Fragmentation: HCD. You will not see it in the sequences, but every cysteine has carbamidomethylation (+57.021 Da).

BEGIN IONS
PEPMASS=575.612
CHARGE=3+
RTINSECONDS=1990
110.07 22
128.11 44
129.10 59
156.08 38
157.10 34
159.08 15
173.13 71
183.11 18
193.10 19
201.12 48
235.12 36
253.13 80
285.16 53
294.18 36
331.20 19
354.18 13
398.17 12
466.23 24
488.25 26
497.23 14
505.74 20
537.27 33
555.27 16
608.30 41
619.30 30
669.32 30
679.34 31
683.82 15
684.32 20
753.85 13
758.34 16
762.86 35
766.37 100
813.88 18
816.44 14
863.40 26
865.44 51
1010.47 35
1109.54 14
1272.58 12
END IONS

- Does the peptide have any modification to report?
  No, nothing to report.

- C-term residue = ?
  H = histidine.

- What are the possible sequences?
  1. VTGTEGAVFGHSVETPH - very high

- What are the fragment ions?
  253.13 y(2); 173.13 a(2); 201.12 b(2); 156.08 y(1); 235.12 y(2)-H2O; 1010.47 y(9); 762.86 y(15)++; 619.30 y(12)++; 669.32 y(6); 863.40 y(8); 110.07 immonium H; 505.74 y(9)++; 684.32 y(13)++ isotope; 183.11 b(2)-H2O; 555.27 y(10)++; 683.82 y(13)++; 159.08 internal TG; 1109.54 y(10); 354.18 y(3); 753.85 y(15)-H2O++
Likely interfering peptide: GVQVSAAAGDFK/2 at m/z 575.30, with 157.10 b(2); 285.16 b(3); 294.18 y(2); 466.23 y(4); 537.27 y(5); 608.30 y(6); 679.34 y(7); 766.37 y(8); 865.44 y(9)